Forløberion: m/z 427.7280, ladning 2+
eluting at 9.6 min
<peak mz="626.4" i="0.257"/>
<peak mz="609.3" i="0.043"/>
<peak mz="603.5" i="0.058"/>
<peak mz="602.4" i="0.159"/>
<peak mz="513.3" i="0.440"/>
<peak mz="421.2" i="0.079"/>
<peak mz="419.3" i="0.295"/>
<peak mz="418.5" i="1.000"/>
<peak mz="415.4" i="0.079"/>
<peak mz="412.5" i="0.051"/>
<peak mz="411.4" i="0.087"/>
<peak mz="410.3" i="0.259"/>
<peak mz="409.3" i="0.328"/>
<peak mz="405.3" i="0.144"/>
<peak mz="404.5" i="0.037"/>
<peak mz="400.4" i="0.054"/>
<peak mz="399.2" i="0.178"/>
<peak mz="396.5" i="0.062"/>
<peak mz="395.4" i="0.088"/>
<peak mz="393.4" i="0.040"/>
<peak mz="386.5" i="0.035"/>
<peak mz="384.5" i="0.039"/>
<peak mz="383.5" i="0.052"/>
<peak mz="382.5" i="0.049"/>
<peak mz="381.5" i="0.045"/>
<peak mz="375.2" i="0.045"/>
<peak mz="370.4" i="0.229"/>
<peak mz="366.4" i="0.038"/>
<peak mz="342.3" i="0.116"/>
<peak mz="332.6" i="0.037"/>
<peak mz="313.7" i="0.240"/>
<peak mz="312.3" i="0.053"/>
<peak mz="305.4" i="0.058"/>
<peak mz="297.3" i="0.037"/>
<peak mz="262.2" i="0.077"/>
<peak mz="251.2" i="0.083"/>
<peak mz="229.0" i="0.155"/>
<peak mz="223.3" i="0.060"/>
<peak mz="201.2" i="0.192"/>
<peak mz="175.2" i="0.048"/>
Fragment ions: y1 +R at 175.2; y2 +S at 262.2; y3 +H at 399.2; y4 +N at 513.3; y5 +I at 626.4; y5++ at 313.7; y6++ +L at 370.4; b2 +DL at 229.0; b3 +I at 342.3; y5-NH3 at 609.3; a2 at 201.2; p-H2O++ at 418.5; y3 M+1 at 400.4
Possible sequences:
- DLINHSR (prob. 99%)
Chemical formula: C35H59N13O12
Calculated mass: 853.4406 Da
Mass error: +1.0 ppm
Cleavages seen: 6 of 6
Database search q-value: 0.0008
Neutral mass: 853.441 Da

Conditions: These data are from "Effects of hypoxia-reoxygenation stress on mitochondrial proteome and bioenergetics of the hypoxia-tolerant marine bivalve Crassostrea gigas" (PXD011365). Taxon: Magallana gigas. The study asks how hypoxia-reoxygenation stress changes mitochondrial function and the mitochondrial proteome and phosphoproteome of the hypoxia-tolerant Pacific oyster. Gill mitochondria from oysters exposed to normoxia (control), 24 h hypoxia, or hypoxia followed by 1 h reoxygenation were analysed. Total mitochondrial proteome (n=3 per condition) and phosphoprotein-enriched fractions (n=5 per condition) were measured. Experimental condition: material: gill mitochondria. Protein digestion was performed with trypsin. Fragmentation was carried out by CID. Fragment masses are of low resolution, good to about 0.5 m/z.